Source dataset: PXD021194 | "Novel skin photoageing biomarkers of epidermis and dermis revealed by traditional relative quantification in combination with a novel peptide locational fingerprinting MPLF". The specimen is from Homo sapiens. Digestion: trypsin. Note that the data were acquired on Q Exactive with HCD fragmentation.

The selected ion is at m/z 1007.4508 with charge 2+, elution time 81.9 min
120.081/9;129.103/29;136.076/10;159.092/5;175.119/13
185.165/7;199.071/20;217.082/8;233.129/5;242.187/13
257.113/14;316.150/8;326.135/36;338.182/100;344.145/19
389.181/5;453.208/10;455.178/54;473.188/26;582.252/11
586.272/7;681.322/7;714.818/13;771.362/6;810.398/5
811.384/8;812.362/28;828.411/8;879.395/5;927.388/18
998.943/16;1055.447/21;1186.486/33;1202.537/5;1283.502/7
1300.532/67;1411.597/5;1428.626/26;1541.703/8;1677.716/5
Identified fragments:
m/z 136.076: Imm-Y
m/z 175.119: y1
m/z 199.071: internal SE-H2O
m/z 217.082: internal SE
m/z 242.187: internal LK
m/z 257.113: b2
m/z 316.150: a3
m/z 326.135: b3-H2O
m/z 338.182: y2
m/z 344.145: b3
m/z 453.208: y3
m/z 455.178: b4-H2O
m/z 473.188: b4
m/z 582.252: y4
m/z 586.272: b5
m/z 681.322: y5
m/z 714.818: y11^2
m/z 771.362: y12^2
m/z 810.398: b7-H2O
m/z 811.384: b7-NH3
m/z 812.362: y6
m/z 828.411: b7
m/z 879.395: y14^2
m/z 927.388: y7
m/z 998.943: precursor-NH3^2
m/z 1055.447: y8
m/z 1186.486: y9
m/z 1202.537: b10
m/z 1283.502: y10-NH3
m/z 1300.532: y10
m/z 1411.597: y11-NH3
m/z 1428.626: y11
m/z 1541.703: y12
Peptide call: [Formyl]-LDSELKNMQDMVEDYR
Match probability: 90%
Other contenders: nothing close
Modified residues: formylation on the N-terminus
Chemical formula: C83H132N22O32S2
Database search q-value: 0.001